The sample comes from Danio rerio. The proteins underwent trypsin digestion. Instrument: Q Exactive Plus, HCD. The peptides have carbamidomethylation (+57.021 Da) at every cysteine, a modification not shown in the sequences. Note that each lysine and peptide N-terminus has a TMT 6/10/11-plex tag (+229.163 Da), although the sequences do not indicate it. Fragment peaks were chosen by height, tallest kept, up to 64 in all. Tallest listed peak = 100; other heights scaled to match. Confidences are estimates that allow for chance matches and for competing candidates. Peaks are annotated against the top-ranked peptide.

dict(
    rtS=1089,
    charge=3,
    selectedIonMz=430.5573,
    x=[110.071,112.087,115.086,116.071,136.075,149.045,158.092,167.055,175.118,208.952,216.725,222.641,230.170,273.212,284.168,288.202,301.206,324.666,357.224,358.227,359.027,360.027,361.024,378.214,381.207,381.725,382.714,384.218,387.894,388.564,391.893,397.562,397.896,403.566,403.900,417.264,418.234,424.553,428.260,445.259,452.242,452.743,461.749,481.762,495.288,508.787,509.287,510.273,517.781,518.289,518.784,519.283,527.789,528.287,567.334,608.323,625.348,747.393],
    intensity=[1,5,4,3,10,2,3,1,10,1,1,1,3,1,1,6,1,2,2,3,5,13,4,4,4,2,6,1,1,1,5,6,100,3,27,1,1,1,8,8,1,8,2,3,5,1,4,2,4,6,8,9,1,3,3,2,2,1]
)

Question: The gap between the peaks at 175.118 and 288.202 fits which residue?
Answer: The observed gap, 113.084, agrees with the residue mass of leucine or isoleucine (L/I), 113.084.

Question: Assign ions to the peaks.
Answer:
- imm. R-NH3, 112.087
- imm. Y, 136.075
- y1-NH3, 158.092
- y1, 175.118
- intact tag, 230.170
- a1, 273.212
- y2, 288.202
- b1, 301.206
- y3-H3PO4, 357.224
- b2, 358.227
- b5^2, 382.714
- precursor-H3PO4^3, 397.896
- a3, 417.264
- b6^2, 418.234
- precursor-H2O^3, 424.553
- y4-H3PO4, 428.260
- b3, 445.259
- b7-H3PO4^2, 452.743
- b8-H3PO4^2, 509.287
- b4, 608.323
- b5-NH3, 747.393

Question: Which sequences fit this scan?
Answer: AGSYRAS[Phospho]LR (confidence 0.99)

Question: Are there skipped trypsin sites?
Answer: Cleavage was missed after R5, for a total of 1.